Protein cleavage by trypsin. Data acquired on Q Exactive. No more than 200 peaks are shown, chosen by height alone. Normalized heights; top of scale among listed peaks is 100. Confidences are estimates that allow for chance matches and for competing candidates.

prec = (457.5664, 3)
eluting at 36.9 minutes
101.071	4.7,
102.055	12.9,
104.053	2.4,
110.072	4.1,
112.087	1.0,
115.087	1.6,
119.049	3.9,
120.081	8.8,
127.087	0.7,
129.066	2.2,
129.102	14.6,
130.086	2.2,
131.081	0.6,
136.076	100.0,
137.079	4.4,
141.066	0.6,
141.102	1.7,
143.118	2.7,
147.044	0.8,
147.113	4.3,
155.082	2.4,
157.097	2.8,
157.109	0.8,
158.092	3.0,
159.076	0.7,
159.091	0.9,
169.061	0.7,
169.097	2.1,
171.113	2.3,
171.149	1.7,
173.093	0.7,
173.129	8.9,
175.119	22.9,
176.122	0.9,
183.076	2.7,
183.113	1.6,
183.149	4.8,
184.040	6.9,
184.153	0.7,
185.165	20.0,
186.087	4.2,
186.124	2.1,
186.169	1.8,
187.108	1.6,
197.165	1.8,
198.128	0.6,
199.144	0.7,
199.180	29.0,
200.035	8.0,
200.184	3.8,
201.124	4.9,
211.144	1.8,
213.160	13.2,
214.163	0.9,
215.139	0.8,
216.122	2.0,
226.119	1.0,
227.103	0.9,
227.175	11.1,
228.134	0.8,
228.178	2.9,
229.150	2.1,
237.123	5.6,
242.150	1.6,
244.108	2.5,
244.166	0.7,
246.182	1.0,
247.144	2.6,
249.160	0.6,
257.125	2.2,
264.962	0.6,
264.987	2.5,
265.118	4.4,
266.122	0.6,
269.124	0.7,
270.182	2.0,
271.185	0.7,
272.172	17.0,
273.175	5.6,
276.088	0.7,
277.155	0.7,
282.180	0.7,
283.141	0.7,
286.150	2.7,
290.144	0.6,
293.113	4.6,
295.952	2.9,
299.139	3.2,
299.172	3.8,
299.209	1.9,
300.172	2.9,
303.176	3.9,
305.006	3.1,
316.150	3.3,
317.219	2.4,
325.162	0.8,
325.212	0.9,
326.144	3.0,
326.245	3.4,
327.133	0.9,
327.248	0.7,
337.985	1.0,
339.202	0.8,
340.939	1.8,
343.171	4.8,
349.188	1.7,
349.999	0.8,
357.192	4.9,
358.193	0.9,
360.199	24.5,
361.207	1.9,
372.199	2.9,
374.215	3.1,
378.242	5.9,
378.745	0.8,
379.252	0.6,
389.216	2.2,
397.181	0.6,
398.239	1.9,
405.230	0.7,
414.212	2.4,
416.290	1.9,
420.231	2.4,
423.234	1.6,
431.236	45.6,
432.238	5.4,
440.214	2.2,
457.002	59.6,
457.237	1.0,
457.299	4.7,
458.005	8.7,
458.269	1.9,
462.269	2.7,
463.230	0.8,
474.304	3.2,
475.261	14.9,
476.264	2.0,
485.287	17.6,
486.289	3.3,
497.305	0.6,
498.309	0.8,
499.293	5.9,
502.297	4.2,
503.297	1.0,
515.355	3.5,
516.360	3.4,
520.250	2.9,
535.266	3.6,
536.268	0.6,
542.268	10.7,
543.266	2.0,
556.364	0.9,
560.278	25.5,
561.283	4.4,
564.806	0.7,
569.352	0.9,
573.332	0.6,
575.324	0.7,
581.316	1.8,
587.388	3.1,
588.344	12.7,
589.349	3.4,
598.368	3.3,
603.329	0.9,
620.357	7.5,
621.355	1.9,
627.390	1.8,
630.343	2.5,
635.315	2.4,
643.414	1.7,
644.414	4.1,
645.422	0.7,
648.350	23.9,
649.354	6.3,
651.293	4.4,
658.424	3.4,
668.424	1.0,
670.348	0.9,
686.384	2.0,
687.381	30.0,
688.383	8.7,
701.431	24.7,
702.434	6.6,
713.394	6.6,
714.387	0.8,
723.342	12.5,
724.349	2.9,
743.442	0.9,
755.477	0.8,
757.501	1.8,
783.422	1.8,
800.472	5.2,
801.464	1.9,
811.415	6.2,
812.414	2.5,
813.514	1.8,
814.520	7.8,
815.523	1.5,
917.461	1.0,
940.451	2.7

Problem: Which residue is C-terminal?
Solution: Residue: arginine (R).

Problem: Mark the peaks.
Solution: imm Y at 136.076; y4 at 431.236; y5 at 560.278; y3 at 360.199; b5 at 648.350; y1 at 175.119; b4 at 485.287; imm E at 102.055; y6 at 723.342; y5-H2O at 542.268; a5 at 620.357; b5 isotope at 649.354; b6 at 811.415; y4 isotope at 432.238; internal GWL at 357.192; y3-NH3 at 343.171; imm Q at 101.071; internal YE at 293.113; imm Y isotope at 137.079; internal YE-CO at 265.118; y5 isotope at 561.283; internal GQ at 186.087; y2 at 303.176; b4 isotope at 486.289; internal YY-CO at 299.139; y1-NH3 at 158.092; y6 isotope at 724.349; internal WL at 300.172; b3 at 372.199; b7 at 940.451; y2-NH3 at 286.150; b6 isotope at 812.414; b5-H2O at 630.343; internal GW at 244.108; y4-NH3 at 414.212; internal AGQ at 257.125; internal AG at 129.066; b2 at 186.124; b2-NH3 at 169.097; y4++ at 216.122; a5 isotope at 621.355; a6 at 783.422; imm R-NH3 at 112.087; internal GWL isotope at 358.193; internal YY at 327.133; imm W at 159.091; y1 isotope at 176.122; y1-H2O at 157.109; internal LY at 277.155; internal YE-CO isotope at 266.122; internal LY-CO at 249.160

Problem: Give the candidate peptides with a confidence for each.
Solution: KGWLYYEAGQR
How sure: 99%

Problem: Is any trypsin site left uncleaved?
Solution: 1, located after K1.

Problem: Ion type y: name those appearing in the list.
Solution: y1, y2, y3, y4, y5 and y6.